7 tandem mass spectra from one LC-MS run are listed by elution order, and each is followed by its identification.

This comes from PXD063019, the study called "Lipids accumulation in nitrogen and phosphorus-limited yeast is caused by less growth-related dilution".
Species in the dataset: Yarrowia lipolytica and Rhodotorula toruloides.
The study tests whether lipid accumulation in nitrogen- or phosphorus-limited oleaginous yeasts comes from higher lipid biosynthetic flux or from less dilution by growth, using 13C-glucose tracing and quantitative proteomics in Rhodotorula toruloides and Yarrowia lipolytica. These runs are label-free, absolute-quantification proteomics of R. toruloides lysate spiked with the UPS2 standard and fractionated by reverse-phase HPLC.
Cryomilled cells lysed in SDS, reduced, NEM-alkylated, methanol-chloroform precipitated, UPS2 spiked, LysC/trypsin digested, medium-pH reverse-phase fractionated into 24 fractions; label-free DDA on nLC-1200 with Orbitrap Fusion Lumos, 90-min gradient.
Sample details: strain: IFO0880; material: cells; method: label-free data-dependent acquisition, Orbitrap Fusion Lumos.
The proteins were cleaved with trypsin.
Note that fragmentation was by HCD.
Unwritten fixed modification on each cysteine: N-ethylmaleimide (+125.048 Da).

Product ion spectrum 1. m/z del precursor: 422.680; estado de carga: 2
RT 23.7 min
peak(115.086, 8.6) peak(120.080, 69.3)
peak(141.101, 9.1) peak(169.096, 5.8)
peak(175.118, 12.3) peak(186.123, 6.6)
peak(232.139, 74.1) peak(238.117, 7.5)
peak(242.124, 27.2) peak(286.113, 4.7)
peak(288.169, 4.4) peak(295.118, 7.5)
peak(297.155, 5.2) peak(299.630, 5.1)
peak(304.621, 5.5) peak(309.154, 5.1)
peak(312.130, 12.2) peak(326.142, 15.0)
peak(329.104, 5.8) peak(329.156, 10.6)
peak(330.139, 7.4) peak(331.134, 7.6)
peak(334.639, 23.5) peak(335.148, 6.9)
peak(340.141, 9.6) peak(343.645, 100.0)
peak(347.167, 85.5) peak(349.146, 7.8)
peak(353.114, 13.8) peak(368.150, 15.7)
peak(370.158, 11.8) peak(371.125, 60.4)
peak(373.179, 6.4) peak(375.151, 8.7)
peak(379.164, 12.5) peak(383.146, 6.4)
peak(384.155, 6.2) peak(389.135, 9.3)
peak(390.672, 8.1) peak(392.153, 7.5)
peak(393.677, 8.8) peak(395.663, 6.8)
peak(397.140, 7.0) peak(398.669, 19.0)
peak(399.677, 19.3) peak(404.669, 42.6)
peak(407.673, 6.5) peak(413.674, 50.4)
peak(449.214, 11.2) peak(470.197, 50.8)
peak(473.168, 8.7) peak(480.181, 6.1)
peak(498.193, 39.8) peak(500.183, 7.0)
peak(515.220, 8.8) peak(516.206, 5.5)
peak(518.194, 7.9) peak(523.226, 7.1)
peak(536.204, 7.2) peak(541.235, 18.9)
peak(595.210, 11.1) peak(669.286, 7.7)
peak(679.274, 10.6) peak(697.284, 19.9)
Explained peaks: 175.118 (y1 +R) | 232.139 (y2 +G) | 371.125 (y3 +D[Cation:Al]) | 518.194 (y4 +F) | 295.118 (y5^2+ +A) | 343.645 (y6^2+ +P) | 379.164 (y7^2+ +A) | 353.114 (y3-H2O) | 500.183 (y4-H2O) | 286.113 (y5-H2O^2+) | 334.639 (y6-H2O^2+) | 370.158 (y7-H2O^2+) | 238.117 (b3-H2O) | 309.154 (b4-H2O) | 595.210 (b6-H2O) | 413.674 (parent-H2O^2+) | 141.101 (int. AP-CO) | 169.096 (int. AP) | 120.080 (F immonium)
Best hit: SAPAFDGR + an aluminium ion in place of three protons (+23.958 Da) (site open)
Chance of being right: 90%

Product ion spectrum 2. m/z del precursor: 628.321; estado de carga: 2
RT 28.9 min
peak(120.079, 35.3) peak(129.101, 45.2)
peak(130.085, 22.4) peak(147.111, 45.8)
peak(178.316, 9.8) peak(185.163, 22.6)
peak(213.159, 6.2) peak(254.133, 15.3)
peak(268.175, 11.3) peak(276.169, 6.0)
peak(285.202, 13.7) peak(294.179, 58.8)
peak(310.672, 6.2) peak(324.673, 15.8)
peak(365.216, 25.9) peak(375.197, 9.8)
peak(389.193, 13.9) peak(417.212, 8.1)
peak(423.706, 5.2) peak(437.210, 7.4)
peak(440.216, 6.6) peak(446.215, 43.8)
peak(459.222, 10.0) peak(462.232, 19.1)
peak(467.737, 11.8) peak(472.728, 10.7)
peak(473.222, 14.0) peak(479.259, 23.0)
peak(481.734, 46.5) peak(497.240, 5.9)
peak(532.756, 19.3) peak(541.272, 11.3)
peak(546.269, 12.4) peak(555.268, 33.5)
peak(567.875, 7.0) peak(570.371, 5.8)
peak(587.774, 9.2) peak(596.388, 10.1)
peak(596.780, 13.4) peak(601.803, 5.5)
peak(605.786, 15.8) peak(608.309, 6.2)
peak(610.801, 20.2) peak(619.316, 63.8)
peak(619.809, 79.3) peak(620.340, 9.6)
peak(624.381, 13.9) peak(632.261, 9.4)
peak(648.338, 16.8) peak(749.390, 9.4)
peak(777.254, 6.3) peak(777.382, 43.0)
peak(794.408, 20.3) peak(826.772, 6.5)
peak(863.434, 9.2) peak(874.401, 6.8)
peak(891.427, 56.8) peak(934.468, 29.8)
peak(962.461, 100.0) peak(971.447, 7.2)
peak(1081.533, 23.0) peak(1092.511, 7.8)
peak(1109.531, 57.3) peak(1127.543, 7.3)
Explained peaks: 147.111 (y1 +K) | 294.179 (y2 +F) | 365.216 (y3 +A) | 479.259 (y4 +N) | 632.261 (y5 +E[Cation:Al]) | 874.401 (y7 +EL) | 971.447 (y8 +P) | 1127.543 (y9 +R) | 285.202 (b2 +KR) | 624.381 (b5 +PEL) | 777.382 (b6 +E[Cation:Al]) | 389.193 (b6^2+) | 891.427 (b7 +N) | 446.215 (b7^2+) | 962.461 (b8 +A) | 481.734 (b8^2+) | 1109.531 (b9 +F) | 555.268 (b9^2+) | 129.101 (y1-H2O) | 130.085 (y1-NH3) | 276.169 (y2-H2O) | 462.232 (y4-NH3) | 268.175 (b2-NH3) | 437.210 (b7-H2O^2+) | 472.728 (b8-H2O^2+) | 473.222 (b8-NH3^2+) | 1092.511 (b9-NH3) | 546.269 (b9-H2O^2+) | 596.388 (a5) | 749.390 (a6) | 863.434 (a7) | 934.468 (a8) | 1081.533 (a9) | 619.316 (parent-H2O^2+) | 619.809 (parent-NH3^2+) | 120.079 (F immonium)
Best hit: KRPELENAFK + an aluminium ion in place of three protons (+23.958 Da) (site open)
Chance of being right: 90%

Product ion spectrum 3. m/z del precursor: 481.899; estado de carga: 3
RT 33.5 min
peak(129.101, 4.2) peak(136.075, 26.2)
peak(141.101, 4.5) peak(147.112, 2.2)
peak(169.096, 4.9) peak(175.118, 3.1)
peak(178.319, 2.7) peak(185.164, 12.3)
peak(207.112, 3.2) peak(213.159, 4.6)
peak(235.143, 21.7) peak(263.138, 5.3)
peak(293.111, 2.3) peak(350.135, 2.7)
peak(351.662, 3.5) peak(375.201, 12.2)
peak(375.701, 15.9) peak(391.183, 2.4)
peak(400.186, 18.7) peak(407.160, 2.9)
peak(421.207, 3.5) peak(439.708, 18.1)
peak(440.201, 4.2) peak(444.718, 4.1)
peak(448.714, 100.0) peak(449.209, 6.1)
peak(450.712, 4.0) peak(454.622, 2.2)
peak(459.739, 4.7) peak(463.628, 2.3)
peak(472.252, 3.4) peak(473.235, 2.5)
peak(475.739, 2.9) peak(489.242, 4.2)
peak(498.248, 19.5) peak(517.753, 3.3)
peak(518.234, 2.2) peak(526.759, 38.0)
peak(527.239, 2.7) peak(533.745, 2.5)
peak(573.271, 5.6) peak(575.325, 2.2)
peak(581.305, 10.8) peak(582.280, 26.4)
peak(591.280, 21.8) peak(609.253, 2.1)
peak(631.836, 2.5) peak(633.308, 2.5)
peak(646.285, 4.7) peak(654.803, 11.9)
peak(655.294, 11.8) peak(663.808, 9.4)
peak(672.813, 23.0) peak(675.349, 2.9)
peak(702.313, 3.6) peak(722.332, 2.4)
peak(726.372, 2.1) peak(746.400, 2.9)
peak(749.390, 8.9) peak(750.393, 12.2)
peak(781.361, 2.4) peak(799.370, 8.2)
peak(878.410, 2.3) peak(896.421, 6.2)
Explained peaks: 147.112 (y1 +K) | 702.313 (y5) | 351.662 (y5^2+) | 799.370 (y6 +P) | 400.186 (y6^2+) | 896.421 (y7 +P) | 448.714 (y7^2+) | 498.248 (y8^2+ +V) | 526.759 (y9^2+ +G) | 591.280 (y10^2+ +E) | 672.813 (y11^2+ +Y) | 263.138 (b2 +VY) | 449.209 (b4 +EG) | 129.101 (y1-H2O) | 781.361 (y6-H2O) | 391.183 (y6-H2O^2+) | 878.410 (y7-H2O) | 439.708 (y7-H2O^2+) | 440.201 (y7-NH3^2+) | 489.242 (y8-H2O^2+) | 517.753 (y9-H2O^2+) | 582.280 (y10-H2O^2+) | 663.808 (y11-H2O^2+) | 235.143 (a2) | 421.207 (a4) | 293.111 (int. YE) | 350.135 (int. YEG) | 136.075 (Y immonium)
Best hit: VYEGVPPPYDRK plus an aluminium ion in place of three protons (+23.958 Da), site not determined
Chance of being right: 90%

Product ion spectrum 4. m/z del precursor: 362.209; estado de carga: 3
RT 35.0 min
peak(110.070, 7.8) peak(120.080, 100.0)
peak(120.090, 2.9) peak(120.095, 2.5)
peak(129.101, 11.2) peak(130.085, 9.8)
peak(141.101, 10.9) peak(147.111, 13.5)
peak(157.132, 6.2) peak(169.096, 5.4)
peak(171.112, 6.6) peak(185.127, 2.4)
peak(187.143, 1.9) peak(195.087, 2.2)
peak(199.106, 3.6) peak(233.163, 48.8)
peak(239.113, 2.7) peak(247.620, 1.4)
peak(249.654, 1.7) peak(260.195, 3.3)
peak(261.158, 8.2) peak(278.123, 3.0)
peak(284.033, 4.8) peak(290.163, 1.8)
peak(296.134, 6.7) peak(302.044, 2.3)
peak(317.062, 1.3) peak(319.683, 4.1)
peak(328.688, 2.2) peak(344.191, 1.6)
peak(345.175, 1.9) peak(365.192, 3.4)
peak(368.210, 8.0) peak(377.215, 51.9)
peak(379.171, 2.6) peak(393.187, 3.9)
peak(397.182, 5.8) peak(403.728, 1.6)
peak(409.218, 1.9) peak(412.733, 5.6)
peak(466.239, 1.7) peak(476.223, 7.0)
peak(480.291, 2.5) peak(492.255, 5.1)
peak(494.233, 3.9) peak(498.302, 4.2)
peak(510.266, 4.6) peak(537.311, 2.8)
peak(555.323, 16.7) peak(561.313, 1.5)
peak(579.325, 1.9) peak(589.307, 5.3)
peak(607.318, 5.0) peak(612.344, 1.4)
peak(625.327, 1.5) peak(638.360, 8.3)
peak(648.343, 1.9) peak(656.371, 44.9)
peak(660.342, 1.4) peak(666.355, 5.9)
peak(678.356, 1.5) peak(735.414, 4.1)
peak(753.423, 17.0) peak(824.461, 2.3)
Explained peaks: 147.111 (y1 +K) | 260.195 (y2 +L) | 498.302 (y4 +HT) | 249.654 (y4^2+) | 555.323 (y5 +G) | 656.371 (y6 +T) | 328.688 (y6^2+) | 753.423 (y7 +P) | 377.215 (y7^2+) | 824.461 (y8 +A) | 412.733 (y8^2+) | 261.158 (b2 +FI) | 129.101 (y1-H2O) | 130.085 (y1-NH3) | 480.291 (y4-H2O) | 537.311 (y5-H2O) | 638.360 (y6-H2O) | 319.683 (y6-H2O^2+) | 735.414 (y7-H2O) | 368.210 (y7-H2O^2+) | 403.728 (y8-H2O^2+) | 233.163 (a2) | 141.101 (int. AP-CO) | 157.132 (int. IA-CO) | 169.096 (int. AP) | 171.112 (int. PT-CO) | 185.127 (int. IA) | 195.087 (int. GH) | 199.106 (int. PT) | 239.113 (int. HT) | 278.123 (int. TGH-H2O) | 296.134 (int. TGH) | 393.187 (int. PTGH) | 397.182 (int. TGHT) | 409.218 (int. GHTL) | 494.233 (int. PTGHT) | 607.318 (int. PTGHTL) | 110.070 (H immonium) | 120.080 (F immonium)
Best hit: FIAPTGHTLK
Chance of being right: 99%
PTMs: none
Peptide ends: one end was not made by the enzyme

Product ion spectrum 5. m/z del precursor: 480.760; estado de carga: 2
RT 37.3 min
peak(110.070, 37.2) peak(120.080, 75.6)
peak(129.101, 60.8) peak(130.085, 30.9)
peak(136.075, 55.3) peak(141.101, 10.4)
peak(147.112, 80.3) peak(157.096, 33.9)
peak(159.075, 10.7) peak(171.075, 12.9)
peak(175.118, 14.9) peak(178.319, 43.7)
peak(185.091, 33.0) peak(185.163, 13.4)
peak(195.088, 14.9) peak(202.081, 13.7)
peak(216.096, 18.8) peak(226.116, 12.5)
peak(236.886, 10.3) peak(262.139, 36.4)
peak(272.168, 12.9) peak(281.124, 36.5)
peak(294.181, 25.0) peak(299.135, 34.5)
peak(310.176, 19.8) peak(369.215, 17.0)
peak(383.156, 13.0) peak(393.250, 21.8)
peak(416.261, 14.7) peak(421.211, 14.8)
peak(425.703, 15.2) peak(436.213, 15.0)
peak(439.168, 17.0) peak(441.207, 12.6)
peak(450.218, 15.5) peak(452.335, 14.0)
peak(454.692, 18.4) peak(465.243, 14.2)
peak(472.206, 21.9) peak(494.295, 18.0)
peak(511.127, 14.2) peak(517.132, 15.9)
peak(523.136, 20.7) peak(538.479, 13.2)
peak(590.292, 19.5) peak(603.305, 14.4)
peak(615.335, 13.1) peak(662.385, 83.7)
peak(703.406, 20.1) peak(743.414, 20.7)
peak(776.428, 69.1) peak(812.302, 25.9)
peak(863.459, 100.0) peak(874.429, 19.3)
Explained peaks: 147.112 (y1 +K) | 294.181 (y2 +F) | 393.250 (y3 +V) | 494.295 (y4 +T) | 662.385 (y6 +PA) | 776.428 (y7 +N) | 863.459 (y8 +S) | 185.091 (b2 +PS) | 299.135 (b3 +N) | 129.101 (y1-H2O) | 130.085 (y1-NH3) | 281.124 (b3-H2O) | 157.096 (a2) | 202.081 (int. SN) | 369.215 (int. PATV) | 120.080 (F immonium)
Best hit: PSNPATVFK
Chance of being right: 99%
PTMs: none
Peptide ends: one end was not made by the enzyme

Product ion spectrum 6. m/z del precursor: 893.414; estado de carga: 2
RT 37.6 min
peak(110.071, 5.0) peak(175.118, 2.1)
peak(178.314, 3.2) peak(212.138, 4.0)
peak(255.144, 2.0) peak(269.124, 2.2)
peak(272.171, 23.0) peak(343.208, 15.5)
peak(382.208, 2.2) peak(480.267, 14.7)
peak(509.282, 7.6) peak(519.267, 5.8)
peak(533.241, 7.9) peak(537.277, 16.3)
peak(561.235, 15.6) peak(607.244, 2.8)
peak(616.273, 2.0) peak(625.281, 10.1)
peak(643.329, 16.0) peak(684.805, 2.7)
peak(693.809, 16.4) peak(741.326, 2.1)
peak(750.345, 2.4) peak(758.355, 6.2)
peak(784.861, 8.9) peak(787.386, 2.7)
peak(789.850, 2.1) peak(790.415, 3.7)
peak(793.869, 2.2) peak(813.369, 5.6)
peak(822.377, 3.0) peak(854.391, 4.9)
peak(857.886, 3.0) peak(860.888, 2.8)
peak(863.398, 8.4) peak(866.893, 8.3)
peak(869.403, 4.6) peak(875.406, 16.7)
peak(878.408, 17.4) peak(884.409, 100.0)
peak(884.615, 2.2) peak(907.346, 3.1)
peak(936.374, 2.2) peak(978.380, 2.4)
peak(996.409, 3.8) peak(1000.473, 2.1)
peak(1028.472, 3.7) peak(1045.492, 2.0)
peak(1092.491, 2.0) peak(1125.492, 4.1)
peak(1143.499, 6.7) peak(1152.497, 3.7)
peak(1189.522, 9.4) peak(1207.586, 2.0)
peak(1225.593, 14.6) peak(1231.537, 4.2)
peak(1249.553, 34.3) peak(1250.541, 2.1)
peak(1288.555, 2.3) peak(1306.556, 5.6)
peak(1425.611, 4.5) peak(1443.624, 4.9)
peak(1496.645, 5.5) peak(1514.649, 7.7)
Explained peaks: 175.118 (y1 +R) | 272.171 (y2 +P) | 343.208 (y3 +A) | 480.267 (y4 +H) | 643.329 (y5 +Y) | 758.355 (y6 +D) | 996.409 (y8 +D[Cation:Al]V) | 1152.497 (y10 +GV) | 1249.553 (y11 +P) | 625.281 (y11^2+) | 693.809 (y12^2+ +H) | 750.345 (y13^2+ +I) | 793.869 (y14^2+ +S) | 822.377 (y15^2+ +G) | 537.277 (b6) | 790.415 (b9 +PGV) | 1028.472 (b11 +D[Cation:Al]V) | 1143.499 (b12 +D) | 1306.556 (b13 +Y) | 1443.624 (b14 +H) | 1514.649 (b15 +A) | 255.144 (y2-NH3) | 741.326 (y6-NH3) | 1231.537 (y11-H2O) | 616.273 (y11-H2O^2+) | 684.805 (y12-H2O^2+) | 784.861 (y14-H2O^2+) | 813.369 (y15-H2O^2+) | 269.124 (b4-H2O) | 382.208 (b5-H2O) | 519.267 (b6-H2O) | 1125.492 (b12-H2O) | 1288.555 (b13-H2O) | 1425.611 (b14-H2O) | 1496.645 (b15-H2O) | 509.282 (a6) | 1000.473 (a11) | 884.409 (parent-H2O^2+) | 110.071 (H immonium)
Best hit: AAGSIHPGVDVDYHAPR with an aluminium ion in place of three protons (+23.958 Da); the site is not settled
Chance of being right: 90%

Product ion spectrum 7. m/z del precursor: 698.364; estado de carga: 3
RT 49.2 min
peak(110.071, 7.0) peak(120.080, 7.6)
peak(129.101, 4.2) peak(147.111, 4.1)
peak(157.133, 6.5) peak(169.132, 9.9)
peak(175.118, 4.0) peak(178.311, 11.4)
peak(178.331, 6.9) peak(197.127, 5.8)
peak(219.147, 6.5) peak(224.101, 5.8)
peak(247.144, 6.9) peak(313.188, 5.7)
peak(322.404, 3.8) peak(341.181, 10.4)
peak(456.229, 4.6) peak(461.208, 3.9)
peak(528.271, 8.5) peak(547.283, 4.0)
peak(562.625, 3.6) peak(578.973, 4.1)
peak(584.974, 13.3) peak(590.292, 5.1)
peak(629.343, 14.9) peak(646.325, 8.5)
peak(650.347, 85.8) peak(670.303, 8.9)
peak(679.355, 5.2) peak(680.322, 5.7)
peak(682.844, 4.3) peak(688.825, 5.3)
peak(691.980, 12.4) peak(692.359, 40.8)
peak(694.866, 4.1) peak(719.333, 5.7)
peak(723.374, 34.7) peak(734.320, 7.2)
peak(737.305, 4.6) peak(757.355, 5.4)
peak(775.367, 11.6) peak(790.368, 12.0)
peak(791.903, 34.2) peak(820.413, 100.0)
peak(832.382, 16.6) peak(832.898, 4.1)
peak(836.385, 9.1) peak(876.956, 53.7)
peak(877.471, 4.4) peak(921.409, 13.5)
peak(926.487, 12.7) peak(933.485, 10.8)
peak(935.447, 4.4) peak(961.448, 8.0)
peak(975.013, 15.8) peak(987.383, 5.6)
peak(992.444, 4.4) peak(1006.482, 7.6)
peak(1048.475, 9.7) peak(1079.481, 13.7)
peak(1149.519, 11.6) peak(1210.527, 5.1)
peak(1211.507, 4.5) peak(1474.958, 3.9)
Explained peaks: 175.118 (y1 +R) | 933.485 (y9) | 629.343 (y12^2+ +PAR) | 694.866 (y13^2+ +M) | 723.374 (y14^2+ +G) | 791.903 (y15^2+ +H) | 820.413 (y16^2+ +G) | 876.956 (y17^2+ +L) | 926.487 (y18^2+ +V) | 975.013 (y19^2+ +P) | 650.347 (y19^3+) | 679.355 (y20^3+ +S) | 341.181 (b4) | 224.101 (b3-H2O) | 313.188 (a4) | 692.359 (parent-H2O^3+) | 169.132 (int. PV-CO) | 197.127 (int. PV) | 110.071 (H immonium)
Best hit: GSPVLGHGMPARPPPQQGGPR
Chance of being right: 99%
PTMs: none
Peptide ends: one end was not made by the enzyme